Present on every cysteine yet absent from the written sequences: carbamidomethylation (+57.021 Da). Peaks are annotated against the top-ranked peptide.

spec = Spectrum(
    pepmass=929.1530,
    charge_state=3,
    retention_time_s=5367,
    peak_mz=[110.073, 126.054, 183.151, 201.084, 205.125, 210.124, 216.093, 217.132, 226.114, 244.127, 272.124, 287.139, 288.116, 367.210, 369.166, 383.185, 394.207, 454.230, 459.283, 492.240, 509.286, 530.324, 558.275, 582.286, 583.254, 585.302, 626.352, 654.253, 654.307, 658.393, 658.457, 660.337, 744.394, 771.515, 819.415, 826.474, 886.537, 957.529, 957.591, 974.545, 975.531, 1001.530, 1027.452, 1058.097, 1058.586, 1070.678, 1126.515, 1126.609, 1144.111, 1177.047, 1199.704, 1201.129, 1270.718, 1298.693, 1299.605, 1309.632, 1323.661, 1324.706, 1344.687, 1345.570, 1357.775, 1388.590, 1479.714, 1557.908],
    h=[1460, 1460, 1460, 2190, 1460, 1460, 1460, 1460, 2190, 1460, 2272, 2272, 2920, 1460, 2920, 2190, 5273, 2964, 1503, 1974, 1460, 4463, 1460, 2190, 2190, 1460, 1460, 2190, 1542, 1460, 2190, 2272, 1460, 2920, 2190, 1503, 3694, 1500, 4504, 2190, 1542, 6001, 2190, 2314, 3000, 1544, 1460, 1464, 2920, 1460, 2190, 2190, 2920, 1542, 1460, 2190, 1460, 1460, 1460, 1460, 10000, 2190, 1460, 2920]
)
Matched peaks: b2 = 201.084 | a3 = 244.127 | b3 = 272.124 | y5 = 530.324 | b6-H2O = 582.286 | b7-NH3 = 654.307 | y7 = 771.515 | y8 = 886.537 | y9 = 957.591 | y19++ = 1001.530 | y10 = 1070.678 | y22++ = 1144.111 | y11 = 1199.704 | y23++ = 1201.129 | y12 = 1270.718 | y13 = 1357.775 | y15 = 1557.908
Proposed sequence: EAALNTALSENNSLSAELADLKAQLAK (prob. 99%)
Formula: C118H201N33O44
Mass error: -4.8 ppm
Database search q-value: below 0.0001
Measured neutral mass: 2784.437 Da
Residues the ladder does not order: E1-A2, T6-L8, S9-N12, S13-L14, L21-K22, A23-K27

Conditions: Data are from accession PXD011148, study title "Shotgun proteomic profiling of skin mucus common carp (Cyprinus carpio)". The sample was obtained from Cyprinus carpio. The digestion used trypsin. The instrument in this experiment was TripleTOF 5600.